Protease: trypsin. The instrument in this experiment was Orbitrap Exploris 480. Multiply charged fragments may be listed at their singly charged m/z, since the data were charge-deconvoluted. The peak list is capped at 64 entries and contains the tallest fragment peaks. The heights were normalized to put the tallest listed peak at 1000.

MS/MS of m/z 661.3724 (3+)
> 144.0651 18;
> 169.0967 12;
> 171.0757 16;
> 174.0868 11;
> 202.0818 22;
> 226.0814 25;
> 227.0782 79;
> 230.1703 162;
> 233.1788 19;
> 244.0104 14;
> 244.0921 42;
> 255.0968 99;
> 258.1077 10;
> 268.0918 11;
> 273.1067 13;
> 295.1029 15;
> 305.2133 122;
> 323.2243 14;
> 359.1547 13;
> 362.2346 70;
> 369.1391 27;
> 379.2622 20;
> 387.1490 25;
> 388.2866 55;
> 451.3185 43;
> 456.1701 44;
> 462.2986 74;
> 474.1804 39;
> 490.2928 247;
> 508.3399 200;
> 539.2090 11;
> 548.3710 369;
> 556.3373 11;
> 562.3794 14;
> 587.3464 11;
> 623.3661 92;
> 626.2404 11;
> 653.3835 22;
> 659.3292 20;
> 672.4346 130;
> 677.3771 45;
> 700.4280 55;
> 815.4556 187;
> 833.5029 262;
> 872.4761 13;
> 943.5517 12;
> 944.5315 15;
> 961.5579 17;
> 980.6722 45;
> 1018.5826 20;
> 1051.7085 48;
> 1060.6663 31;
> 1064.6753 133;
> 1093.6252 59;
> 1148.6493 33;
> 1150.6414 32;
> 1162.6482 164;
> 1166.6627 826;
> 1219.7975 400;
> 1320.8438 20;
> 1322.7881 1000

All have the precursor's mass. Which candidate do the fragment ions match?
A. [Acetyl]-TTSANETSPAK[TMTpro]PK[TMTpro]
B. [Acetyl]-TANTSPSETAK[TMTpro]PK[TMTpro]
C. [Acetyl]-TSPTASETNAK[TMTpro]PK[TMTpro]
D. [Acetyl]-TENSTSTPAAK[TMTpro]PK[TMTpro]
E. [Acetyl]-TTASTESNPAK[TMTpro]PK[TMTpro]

Answer: D ([Acetyl]-TENSTSTPAAK[TMTpro]PK[TMTpro]). Tally of matched b and y ions: 5 for A, 5 for B, 5 for C, 10 for D and 5 for E.

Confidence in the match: 99%
Ions assigned: 451.3185 [y1], 548.3710 [y2], 980.6722 [y3], 1051.7085 [y4], 1219.7975 [y6], 1320.8438 [y7], 144.0651 [b1], 273.1067 [b2], 387.1490 [b3], 474.1804 [b4], 255.0968 [b2-H2O], 369.1391 [b3-H2O], 456.1701 [b4-H2O], 359.1547 [a3], 672.4346 [PAAK[TMTpro] internal], 305.2133 [cleaved tag]